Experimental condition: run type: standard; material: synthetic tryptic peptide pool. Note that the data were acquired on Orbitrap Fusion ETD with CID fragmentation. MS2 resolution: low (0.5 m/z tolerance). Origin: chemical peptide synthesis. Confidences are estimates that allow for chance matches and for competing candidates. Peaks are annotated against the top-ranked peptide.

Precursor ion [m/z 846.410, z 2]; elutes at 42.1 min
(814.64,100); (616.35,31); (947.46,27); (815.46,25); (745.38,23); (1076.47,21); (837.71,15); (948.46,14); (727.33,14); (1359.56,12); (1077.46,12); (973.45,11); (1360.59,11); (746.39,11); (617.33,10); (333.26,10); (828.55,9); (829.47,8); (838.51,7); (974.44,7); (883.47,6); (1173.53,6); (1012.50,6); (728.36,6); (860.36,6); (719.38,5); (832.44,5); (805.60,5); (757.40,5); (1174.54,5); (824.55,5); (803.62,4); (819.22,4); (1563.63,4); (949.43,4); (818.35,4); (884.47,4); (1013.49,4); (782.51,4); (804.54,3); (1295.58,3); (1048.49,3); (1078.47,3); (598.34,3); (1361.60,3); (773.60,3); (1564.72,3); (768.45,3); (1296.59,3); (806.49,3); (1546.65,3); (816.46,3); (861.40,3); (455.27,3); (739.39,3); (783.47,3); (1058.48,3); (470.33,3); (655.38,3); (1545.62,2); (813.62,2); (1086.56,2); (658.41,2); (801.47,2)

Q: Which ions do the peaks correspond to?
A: 333.26 y(2); 616.35 y(5); 745.38 y(6); 860.36 y(7); 973.45 y(8); 1086.56 y(9); 1563.63 y(13); 782.51 y(13)²⁺; 719.38 b(6); 832.44 b(7); 947.46 b(8); 1076.47 b(9); 1359.56 b(12); 598.34 y(5)-H2O; 727.33 y(6)-H2O; 1546.65 y(13)-NH3; 1058.48 b(9)-H2O; 1048.49 a(9); 837.71 p-H2O²⁺; 617.33 y(5)+i; 746.39 y(6)+i; 861.40 y(7)+i; 948.46 b(8)+i; 974.44 y(8)+i; 1077.46 b(9)+i; 1360.59 b(12)+i; 1564.72 y(13)+i

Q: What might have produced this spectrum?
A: KGWM(+15.99)SILDEPGEWK, 99%

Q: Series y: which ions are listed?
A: y2, y5, y6, y7, y8, y9 and y13.

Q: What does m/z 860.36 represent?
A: The peak at m/z 860.36 is y(7): the last 7 residues (DEPGEWK), charge 1+.

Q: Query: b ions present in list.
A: b6, b7, b8, b9 and b12.